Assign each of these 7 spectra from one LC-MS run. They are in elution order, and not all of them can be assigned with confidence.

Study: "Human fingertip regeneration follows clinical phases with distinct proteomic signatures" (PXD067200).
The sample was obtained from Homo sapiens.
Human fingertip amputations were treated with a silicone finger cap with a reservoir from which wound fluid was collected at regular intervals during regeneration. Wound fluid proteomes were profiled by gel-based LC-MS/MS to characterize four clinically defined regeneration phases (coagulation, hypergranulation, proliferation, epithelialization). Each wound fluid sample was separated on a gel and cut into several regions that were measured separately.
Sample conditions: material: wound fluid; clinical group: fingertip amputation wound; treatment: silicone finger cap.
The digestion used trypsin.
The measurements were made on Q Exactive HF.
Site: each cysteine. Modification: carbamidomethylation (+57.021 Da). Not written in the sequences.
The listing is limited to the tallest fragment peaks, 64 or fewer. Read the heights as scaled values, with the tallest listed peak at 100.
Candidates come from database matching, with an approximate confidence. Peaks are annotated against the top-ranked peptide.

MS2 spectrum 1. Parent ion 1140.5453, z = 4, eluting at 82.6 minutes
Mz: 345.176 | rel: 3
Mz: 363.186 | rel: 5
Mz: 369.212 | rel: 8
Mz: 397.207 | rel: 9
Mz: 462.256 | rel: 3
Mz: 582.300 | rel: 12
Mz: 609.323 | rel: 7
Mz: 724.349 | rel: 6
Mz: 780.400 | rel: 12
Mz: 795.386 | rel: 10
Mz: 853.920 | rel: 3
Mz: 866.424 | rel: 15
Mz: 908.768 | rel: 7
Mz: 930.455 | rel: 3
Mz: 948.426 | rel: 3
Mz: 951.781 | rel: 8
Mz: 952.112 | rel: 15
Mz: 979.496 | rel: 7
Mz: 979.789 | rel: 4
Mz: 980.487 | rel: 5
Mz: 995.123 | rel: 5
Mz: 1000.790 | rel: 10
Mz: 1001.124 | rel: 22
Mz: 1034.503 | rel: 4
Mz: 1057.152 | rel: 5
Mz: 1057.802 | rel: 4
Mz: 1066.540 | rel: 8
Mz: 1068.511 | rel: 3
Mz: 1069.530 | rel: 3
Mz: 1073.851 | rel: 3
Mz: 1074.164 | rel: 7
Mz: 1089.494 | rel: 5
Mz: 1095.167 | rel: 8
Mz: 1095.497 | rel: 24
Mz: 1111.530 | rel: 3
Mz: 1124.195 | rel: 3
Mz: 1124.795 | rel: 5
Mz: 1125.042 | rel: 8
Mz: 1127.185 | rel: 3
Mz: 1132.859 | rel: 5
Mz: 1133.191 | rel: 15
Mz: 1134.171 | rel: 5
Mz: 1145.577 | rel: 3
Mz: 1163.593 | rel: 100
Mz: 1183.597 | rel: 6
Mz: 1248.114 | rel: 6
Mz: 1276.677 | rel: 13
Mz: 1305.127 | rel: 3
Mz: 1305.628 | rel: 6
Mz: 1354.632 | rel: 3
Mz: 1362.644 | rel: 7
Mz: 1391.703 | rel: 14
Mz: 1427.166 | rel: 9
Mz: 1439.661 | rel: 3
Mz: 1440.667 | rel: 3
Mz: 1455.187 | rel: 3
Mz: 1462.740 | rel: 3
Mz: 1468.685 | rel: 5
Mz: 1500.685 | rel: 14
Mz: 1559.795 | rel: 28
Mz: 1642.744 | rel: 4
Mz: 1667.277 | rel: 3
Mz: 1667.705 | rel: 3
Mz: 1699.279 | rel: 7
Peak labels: none
Ranked matches: unknown

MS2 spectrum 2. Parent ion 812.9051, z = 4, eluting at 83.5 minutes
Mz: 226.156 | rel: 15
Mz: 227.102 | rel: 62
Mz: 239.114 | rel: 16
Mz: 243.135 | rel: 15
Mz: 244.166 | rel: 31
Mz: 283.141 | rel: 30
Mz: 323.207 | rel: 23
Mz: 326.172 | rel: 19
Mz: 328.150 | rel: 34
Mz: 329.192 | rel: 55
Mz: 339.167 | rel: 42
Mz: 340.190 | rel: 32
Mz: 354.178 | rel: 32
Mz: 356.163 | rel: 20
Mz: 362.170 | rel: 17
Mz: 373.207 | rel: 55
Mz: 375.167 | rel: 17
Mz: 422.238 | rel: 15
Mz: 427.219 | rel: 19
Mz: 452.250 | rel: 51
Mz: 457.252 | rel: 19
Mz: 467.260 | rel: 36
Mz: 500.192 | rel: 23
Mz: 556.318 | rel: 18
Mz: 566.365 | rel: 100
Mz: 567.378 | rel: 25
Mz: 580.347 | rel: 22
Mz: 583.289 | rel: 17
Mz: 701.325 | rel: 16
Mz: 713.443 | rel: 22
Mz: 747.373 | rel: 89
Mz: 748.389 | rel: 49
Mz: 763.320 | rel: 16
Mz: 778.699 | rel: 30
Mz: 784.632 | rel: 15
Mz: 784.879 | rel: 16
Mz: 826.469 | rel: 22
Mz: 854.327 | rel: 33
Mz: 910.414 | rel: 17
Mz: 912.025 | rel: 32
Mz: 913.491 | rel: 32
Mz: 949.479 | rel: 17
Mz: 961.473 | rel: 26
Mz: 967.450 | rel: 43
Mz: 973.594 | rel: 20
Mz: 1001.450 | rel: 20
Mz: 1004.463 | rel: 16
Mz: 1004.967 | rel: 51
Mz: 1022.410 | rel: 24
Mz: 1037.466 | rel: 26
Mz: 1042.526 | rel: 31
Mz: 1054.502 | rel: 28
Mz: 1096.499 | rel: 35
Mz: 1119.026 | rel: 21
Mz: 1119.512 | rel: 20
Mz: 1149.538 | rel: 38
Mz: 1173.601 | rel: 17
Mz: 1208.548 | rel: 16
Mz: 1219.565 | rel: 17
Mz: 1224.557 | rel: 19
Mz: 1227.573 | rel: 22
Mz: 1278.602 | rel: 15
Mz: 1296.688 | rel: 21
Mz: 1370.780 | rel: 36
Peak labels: none
Ranked matches: no reliable match

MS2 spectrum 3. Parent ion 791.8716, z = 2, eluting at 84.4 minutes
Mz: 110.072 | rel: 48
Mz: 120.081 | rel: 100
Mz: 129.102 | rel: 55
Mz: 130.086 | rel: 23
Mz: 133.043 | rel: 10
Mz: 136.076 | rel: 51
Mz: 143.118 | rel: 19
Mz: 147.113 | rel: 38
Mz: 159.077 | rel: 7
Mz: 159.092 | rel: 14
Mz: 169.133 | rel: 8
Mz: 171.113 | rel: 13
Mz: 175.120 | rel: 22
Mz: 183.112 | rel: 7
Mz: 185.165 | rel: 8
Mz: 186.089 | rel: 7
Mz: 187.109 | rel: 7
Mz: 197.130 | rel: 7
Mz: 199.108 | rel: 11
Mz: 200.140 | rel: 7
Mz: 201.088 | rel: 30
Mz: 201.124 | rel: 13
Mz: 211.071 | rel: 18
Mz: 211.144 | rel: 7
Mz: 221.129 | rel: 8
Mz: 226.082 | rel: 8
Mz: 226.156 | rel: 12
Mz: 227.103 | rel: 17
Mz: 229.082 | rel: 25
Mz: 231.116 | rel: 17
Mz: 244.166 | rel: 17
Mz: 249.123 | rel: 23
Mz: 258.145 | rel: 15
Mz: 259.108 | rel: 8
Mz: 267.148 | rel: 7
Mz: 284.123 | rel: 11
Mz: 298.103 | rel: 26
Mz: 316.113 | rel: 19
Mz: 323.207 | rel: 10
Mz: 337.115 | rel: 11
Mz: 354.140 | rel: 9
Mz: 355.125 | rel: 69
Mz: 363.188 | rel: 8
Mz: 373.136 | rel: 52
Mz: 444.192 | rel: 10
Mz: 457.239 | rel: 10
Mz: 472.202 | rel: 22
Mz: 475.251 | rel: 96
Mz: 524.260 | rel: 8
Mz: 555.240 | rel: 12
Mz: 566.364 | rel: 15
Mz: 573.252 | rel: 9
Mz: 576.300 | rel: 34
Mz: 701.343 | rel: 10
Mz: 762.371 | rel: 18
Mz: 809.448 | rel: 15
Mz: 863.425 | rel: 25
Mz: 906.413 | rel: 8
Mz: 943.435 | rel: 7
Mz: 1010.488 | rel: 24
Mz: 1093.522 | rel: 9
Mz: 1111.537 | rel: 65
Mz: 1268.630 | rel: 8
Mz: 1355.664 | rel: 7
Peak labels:
mz,ion
120.081,immonium F
129.102,y1-H2O
130.086,y1-NH3
147.113,y1
159.077,int AS
159.092,immonium W
171.113,int TP-CO
183.112,int VT-H2O
187.109,y2-NH3
199.108,int TP
201.088,a2
201.124,int VT
211.071,b2-H2O
221.129,int TF-CO
229.082,b2
249.123,int TF
258.145,int GVT
298.103,b3-H2O
316.113,b3
355.125,b4-H2O
373.136,b4
457.239,y5-H2O
472.202,b5
475.251,y5
555.240,b6-H2O
573.252,b6
576.300,y6
762.371,y7
863.425,y8
1010.488,y9
1093.522,y10-H2O
1111.537,y10
Ranked matches:
1) (+42.01)-DASGVTFTWTPSSGK (confidence 90%)
PTMs: acetylation on the N-terminus
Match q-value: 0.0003
Species: Homo sapiens
Order not shown by the fragments: D1-A2, P11-G14

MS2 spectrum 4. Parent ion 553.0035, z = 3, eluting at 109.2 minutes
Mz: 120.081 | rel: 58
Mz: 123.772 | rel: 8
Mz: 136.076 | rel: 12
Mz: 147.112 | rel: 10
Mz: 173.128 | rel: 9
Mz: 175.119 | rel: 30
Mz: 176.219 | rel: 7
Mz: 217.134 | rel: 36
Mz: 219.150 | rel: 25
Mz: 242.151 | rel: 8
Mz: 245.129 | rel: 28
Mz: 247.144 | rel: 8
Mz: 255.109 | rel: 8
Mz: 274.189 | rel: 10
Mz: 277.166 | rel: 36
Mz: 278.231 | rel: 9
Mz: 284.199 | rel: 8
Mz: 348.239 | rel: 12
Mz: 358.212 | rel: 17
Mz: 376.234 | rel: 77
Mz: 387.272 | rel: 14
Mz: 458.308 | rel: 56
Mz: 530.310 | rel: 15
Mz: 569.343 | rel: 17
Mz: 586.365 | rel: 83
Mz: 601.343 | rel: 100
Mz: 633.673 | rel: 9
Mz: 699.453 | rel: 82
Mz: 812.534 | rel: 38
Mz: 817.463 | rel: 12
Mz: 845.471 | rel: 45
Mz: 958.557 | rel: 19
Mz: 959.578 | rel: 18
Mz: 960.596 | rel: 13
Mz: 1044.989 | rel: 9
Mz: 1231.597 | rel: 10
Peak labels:
mz,ion
120.081,immonium F
175.119,y1
217.134,int PF-CO
242.151,int LQ
245.129,int PF
274.189,y2
277.166,b2
284.199,int ALV
348.239,a3
358.212,int PFL
376.234,b3
387.272,y3
458.308,y4
530.310,b5
569.343,y5-NH3
586.365,y5
601.343,b6
699.453,y6
812.534,y7
845.471,b8
958.557,b9
Ranked matches:
1) (+26.02)-HLVPGAPFLLQALVR (confidence 80%)
2) another sequence or form (confidence 20%)

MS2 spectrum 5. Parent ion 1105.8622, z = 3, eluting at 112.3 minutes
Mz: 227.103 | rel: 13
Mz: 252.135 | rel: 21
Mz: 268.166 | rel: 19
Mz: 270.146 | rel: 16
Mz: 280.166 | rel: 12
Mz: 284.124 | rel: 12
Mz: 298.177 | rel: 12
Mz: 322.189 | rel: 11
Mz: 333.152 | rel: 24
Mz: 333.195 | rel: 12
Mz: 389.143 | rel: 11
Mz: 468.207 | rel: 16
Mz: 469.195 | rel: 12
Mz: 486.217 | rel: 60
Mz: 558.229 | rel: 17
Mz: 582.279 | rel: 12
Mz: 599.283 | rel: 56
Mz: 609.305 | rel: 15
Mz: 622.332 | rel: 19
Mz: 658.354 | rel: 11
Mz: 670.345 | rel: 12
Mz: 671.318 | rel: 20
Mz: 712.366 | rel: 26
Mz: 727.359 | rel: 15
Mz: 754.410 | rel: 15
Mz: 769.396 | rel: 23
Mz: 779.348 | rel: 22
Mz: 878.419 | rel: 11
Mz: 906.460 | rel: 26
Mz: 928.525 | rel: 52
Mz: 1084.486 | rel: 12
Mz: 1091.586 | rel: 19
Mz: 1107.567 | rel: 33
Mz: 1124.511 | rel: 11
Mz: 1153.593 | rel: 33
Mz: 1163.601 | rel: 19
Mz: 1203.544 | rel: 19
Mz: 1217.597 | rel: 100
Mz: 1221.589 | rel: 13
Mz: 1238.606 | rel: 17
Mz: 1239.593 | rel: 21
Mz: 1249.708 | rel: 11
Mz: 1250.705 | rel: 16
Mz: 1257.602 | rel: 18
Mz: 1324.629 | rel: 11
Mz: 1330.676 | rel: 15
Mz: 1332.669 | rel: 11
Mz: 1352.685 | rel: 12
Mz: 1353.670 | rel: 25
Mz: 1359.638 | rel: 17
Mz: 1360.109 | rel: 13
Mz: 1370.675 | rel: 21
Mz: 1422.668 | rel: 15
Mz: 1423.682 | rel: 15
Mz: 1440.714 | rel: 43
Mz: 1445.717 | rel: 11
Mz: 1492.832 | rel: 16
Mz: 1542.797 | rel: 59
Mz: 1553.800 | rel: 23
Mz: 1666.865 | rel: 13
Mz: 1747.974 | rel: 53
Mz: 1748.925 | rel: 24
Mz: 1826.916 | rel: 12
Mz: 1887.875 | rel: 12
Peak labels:
mz,ion
252.135,b2-H2O
270.146,b2
322.189,y2
468.207,b4-H2O
469.195,b4-NH3
486.217,b4
582.279,b5-NH3
622.332,y5
670.345,b6
727.359,b7
769.396,y6
906.460,y7
1221.589,y10
1422.668,y12
1423.682,y12 isotope
1887.875,y16
Ranked matches:
1) (+42.01)-LNTDIAGLASAIDMSTNYNSDSLHFSNVFR (confidence 40%)
2) another sequence or form (confidence 60%)

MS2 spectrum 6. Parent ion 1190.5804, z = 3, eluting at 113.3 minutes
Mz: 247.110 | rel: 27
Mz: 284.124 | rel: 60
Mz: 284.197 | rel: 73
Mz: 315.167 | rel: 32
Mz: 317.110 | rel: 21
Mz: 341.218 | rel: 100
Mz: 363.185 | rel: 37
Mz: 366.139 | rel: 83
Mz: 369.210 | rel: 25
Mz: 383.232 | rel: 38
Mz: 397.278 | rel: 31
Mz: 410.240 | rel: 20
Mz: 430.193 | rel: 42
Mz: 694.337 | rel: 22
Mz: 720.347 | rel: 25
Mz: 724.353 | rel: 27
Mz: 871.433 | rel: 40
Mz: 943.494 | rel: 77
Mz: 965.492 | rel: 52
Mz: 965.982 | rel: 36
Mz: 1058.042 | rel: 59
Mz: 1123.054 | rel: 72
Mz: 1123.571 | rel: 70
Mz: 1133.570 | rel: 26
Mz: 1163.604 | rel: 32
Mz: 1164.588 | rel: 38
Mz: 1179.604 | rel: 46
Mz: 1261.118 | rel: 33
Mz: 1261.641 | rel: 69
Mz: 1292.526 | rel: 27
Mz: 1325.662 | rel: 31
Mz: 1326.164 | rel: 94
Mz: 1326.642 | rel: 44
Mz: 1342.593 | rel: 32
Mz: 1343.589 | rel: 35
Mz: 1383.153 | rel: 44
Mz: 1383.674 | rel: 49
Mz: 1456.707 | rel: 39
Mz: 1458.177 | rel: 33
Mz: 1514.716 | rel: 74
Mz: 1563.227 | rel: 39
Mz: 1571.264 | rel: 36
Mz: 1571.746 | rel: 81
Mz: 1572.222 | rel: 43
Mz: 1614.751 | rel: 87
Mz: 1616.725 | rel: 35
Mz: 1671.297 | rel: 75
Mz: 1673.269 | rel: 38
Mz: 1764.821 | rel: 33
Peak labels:
mz,ion
315.167,int LSN
317.110,int SND
341.218,b3
410.240,b4-H2O
430.193,int LSND
943.494,y8
965.982,y17^2+
1058.042,y19^2+
1123.571,y20^2+
1261.641,y22^2+
1326.164,y23^2+
1383.674,y24^2+
1514.716,y26^2+
1563.227,y27-NH3^2+
1571.746,y27^2+
Ranked matches:
1) VQLSNDFDEYIMAIEQTIK(+42.05)SGSDEVQVGQQR (confidence 35%)
2) another sequence or form (confidence 65%)

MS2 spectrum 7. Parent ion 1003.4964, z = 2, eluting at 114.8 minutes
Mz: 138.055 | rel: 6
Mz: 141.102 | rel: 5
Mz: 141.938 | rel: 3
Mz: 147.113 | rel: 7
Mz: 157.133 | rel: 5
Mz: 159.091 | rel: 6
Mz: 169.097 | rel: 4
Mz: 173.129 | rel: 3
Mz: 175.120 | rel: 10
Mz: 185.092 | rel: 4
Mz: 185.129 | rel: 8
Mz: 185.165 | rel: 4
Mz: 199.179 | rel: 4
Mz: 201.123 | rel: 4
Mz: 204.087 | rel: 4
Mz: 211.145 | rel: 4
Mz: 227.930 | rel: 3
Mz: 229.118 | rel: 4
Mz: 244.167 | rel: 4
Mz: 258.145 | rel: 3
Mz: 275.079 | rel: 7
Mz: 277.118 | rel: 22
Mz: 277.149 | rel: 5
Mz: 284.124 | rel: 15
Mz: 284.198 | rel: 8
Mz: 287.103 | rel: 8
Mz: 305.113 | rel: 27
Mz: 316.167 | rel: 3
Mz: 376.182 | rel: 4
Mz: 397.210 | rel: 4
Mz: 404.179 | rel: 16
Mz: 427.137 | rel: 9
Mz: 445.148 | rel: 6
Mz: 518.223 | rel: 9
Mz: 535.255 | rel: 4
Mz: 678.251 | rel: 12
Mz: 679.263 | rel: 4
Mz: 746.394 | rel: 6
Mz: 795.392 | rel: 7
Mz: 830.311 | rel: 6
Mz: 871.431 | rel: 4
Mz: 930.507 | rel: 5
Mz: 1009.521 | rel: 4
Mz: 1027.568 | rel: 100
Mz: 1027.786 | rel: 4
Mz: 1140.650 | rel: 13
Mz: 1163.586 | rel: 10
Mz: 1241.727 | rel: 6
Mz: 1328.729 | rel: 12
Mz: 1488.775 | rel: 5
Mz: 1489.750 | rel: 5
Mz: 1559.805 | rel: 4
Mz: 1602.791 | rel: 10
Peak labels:
mz,ion
141.102,int PA-CO
157.133,int AL-CO
159.091,immonium W
169.097,int PA
175.120,y1
185.129,int AL
211.145,int LP
275.079,int NC
277.118,a2
287.103,b2-H2O
305.113,b2
376.182,a3
404.179,b3
518.223,b4
678.251,b5
746.394,y6
930.507,y8
1027.568,y9
1140.650,y10
1328.729,y12
1488.775,y13
1602.791,y14
Ranked matches:
1) (+42.01)-DFVNCSTLPALNLASWR (confidence 85%)
2) another sequence or form (confidence 15%)
PTMs: acetylation on the N-terminus
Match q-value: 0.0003
Species: Homo sapiens
Order not shown by the fragments: D1-F2, S6-T7, A10-L11, N12-W16